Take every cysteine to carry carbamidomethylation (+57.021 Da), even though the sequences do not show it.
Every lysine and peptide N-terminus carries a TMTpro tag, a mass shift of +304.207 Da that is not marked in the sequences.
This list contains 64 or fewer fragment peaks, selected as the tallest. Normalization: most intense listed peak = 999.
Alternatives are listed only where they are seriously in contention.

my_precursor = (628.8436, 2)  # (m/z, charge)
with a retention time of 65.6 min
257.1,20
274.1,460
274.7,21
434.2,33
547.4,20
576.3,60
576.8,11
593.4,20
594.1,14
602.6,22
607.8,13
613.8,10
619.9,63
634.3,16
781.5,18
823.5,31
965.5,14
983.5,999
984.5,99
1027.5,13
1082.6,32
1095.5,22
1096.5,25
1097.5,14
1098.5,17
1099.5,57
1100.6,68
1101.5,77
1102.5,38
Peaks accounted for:
274.1 y2
823.5 y7
434.2 b1
547.4 b2
781.5 b4
983.5 b6
1082.6 b7
257.1 y2-NH3
965.5 b6-H2O
619.9 prec-H2O 2+
984.5 b6 M+1
Match: ELSFSDVR (almost certain)
Mods: only the fixed ones
Explained intensity: 78%
Cleavages seen: 5 of 7
Precursor neutral mass: 1255.673 Da

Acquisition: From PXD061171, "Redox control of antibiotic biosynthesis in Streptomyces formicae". Taxon: Streptomyces formicae. Recorded for this sample: material: whole-cell biomass; medium: SFM agar; time: 5 days growth. Enzyme: trypsin. MS instrument: Orbitrap Eclipse | fragmentation: CID. Fragment masses are of low resolution, good to about 0.5 m/z.